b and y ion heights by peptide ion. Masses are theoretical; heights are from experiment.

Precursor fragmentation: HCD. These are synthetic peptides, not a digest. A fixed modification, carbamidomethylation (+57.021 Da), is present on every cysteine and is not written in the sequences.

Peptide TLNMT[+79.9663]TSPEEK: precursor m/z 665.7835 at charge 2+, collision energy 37
147.113, 18 [y1] / 215.139, 33 [b2] / 276.155, 29 [y2] / 329.182, 21 [b3] /
405.198, 6 [y3] / 502.251, 100 [y4] / 589.283, 36 [y5] / 690.330, 26 [y6]

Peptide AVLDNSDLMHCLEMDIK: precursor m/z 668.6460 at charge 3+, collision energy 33
147.113, 52 [y1] / 171.113, 85 [b2] / 260.197, 100 [y2] / 284.197, 7 [b3] /
375.224, 15 [y3] / 399.224, 4 [b4] / 506.264, 17 [y4] / 523.244, 13 [y8(2+)] /
588.764, 4 [y9(2+)] / 635.307, 11 [y5] / 645.306, 11 [y10(2+)] / 702.820, 13 [y11(2+)] /
715.326, 2 [b7] / 746.336, 16 [y12(2+)] / 748.391, 11 [y6] / 803.357, 35 [y13(2+)] /
860.871, 63 [y14(2+)] / 908.422, 35 [y7] / 917.413, 71 [y15(2+)] / 966.947, 2 [y16(2+)] /
1045.480, 35 [y8] / 1176.521, 18 [y9] / 1289.605, 8 [y10] / 1404.632, 5 [y11] /
1491.664, 4 [y12]

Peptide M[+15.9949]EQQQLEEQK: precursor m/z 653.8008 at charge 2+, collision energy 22
147.113, 41 [y1] / 275.171, 56 [y2] / 277.085, 88 [b2] / 404.214, 100 [y3] /
405.144, 54 [b3] / 451.733, 3 [y7(2+)] / 515.762, 26 [y8(2+)] / 580.283, 3 [y9(2+)] /
646.341, 88 [y5] / 661.261, 49 [b5] / 902.458, 78 [y7] / 903.388, 50 [b7] /
1030.516, 78 [y8] / 1032.430, 35 [b8] / 1159.559, 10 [y9] / 1160.489, 32 [b9]

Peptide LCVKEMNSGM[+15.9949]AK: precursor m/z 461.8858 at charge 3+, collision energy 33
147.113, 67 [y1] / 218.150, 40 [y2] / 251.146, 3 [b4(2+)] / 255.123, 9 [y5(2+)] /
274.122, 76 [b2] / 315.668, 3 [b5(2+)] / 365.185, 14 [y3] / 373.190, 12 [b3] /
381.188, 3 [b6(2+)] / 422.207, 47 [y4] / 442.186, 3 [y8(2+)] / 501.285, 3 [b4] /
506.234, 100 [y9(2+)] / 509.239, 83 [y5] / 510.236, 16 [b9(2+)] / 555.768, 57 [y10(2+)] /
623.282, 52 [y6] / 630.328, 28 [b5] / 635.783, 90 [y11(2+)] / 754.322, 47 [y7] /
761.368, 9 [b6] / 875.411, 2 [b7] / 883.365, 83 [y8] / 1011.460, 33 [y9]

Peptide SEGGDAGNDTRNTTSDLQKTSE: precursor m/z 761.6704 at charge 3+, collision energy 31
148.060, 7 [y1] / 217.082, 100 [b2] / 235.092, 10 [y2] / 274.103, 18 [b3] /
331.125, 6 [b4] / 336.140, 6 [y3] / 446.152, 10 [b5] / 464.235, 32 [y4] /
517.189, 3 [b6] / 592.294, 11 [y5] / 690.342, 3 [y12(2+)] / 705.378, 11 [y6] /
740.866, 17 [y13(2+)] / 798.379, 7 [y14(2+)] / 820.405, 7 [y7] / 855.400, 7 [y15(2+)] /
883.911, 44 [y16(2+)] / 907.437, 11 [y8] / 919.430, 35 [y17(2+)] / 976.943, 11 [y18(2+)] /
1005.454, 14 [y19(2+)] / 1008.484, 7 [y9] / 1024.959, 10 [b20(2+)] / 1033.965, 88 [y20(2+)] /
1223.575, 1 [y11] / 1480.724, 1 [y13]

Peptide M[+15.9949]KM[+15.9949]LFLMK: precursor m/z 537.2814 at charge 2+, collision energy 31
147.113, 100 [y1] / 276.138, 35 [b2] / 278.153, 79 [y2] / 342.166, 6 [b5(2+)] /
391.237, 34 [y3] / 398.708, 5 [b6(2+)] / 423.173, 10 [b3] / 463.764, 23 [y7(2+)] /
536.257, 10 [b4] / 538.306, 29 [y4] / 651.390, 41 [y5] / 683.326, 22 [b5] /
796.410, 29 [b6] / 798.425, 58 [y6] / 926.520, 11 [y7] / 927.450, 11 [b7]

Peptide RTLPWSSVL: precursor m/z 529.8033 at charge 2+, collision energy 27
132.102, 27 [y1] / 231.170, 22 [y2] / 234.650, 3 [b4(2+)] / 258.156, 1 [b2] /
318.202, 3 [y3] / 327.690, 57 [b5(2+)] / 371.240, 23 [b3] / 405.234, 3 [y4] /
414.722, 2 [b7(2+)] / 464.256, 3 [b8(2+)] / 468.293, 6 [b4] / 654.372, 25 [b5] /
688.366, 10 [y6] / 741.404, 26 [b6] / 801.451, 2 [y7] / 828.436, 100 [b7] /
927.505, 55 [b8]

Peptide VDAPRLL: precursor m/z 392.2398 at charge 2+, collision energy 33
132.102, 2 [y1] / 215.103, 33 [b2] / 249.674, 5 [y4(2+)] / 286.140, 1 [b3] /
401.287, 5 [y3] / 498.340, 48 [y4] / 539.294, 2 [b5] / 569.377, 100 [y5] /
652.378, 1 [b6] / 684.404, 79 [y6]

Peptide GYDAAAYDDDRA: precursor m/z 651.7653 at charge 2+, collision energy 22
221.092, 15 [b2] / 336.119, 41 [b3] / 407.156, 34 [b4] / 478.193, 36 [b5] /
549.230, 36 [b6] / 591.237, 26 [y5] / 712.294, 18 [b7] / 754.300, 95 [y6] /
825.337, 100 [y7] / 896.374, 59 [y8] / 967.412, 24 [y9] / 1082.438, 23 [y10]

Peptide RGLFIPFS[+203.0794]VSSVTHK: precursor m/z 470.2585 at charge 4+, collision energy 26
147.113, 2 [y1] / 327.214, 7 [b3] / 385.219, 2 [y3] / 431.222, 5 [y10(3+)] /
474.282, 100 [b4] / 571.320, 2 [y5] / 587.366, 46 [b5] / 646.330, 10 [y10(2+)] /
658.352, 10 [y6] / 757.420, 6 [y7] / 831.488, 2 [b7]

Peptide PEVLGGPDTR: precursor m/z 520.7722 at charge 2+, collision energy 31
175.119, 5 [y1] / 227.103, 100 [b2] / 276.167, 61 [y2] / 326.171, 59 [b3] /
358.190, 2 [y7(2+)] / 407.725, 6 [y8(2+)] / 439.255, 8 [b4] / 488.246, 5 [y4] /
496.277, 1 [b5] / 545.268, 15 [y5] / 602.289, 76 [y6] / 715.373, 60 [y7] /
765.378, 5 [b8] / 814.442, 64 [y8] / 943.484, 24 [y9]